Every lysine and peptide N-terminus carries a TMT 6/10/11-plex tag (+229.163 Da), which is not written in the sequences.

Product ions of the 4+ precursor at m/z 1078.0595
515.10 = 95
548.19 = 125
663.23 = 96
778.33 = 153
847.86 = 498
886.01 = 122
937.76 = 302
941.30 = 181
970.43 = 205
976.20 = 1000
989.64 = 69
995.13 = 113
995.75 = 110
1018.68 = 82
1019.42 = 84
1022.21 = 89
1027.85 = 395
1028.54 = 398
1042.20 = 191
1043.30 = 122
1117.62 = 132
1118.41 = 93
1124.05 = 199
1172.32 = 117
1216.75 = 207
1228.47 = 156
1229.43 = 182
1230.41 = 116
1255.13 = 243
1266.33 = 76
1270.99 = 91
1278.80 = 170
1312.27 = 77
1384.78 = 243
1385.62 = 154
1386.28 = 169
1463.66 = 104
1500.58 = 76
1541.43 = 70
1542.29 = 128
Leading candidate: AVDAETAEKAFKQYANDNGVDGVWTYDDATK
Confidence: 0.90
Mods: only the fixed ones; Calculated mass: 4308.1998 Da; Intensity explained: 45%; Bond coverage: 9 of 30; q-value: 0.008; Protein match: Immunoglobulin G-binding protein G (spg, P06654); Location: 316-346; Species: Streptococcus sp.; Precursor neutral mass: 4308.209 Da; Residues the ladder does not order: A1-D3, A4-D17, N18-V20, G22-V23, W24-T25, A29-K31
Ion assignments:
b3: 515.10
y3: 548.19
y4: 663.23
y5: 778.33
b17+++: 847.86
b20+++: 937.76
y6: 941.30
b21+++: 976.20
b23+++: 1027.85
y8: 1228.47
b17++: 1270.99
b21++: 1463.66
b23++: 1541.43

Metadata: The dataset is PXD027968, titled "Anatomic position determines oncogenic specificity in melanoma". Species sampled: Homo sapiens. Sample conditions: strain: WM3918; material: melanoma cells; genotype: CRKL overexpression; extract: anti-V5 immunoprecipitation; multiplexed groups: V5-tagged CRKL bait (6 replicates) and untagged CRKL control (5 replicates). Proteins were subjected to digestion with trypsin. Data were collected with CID fragmentation on Orbitrap Fusion Lumos. Fragment tolerance: 0.5 m/z.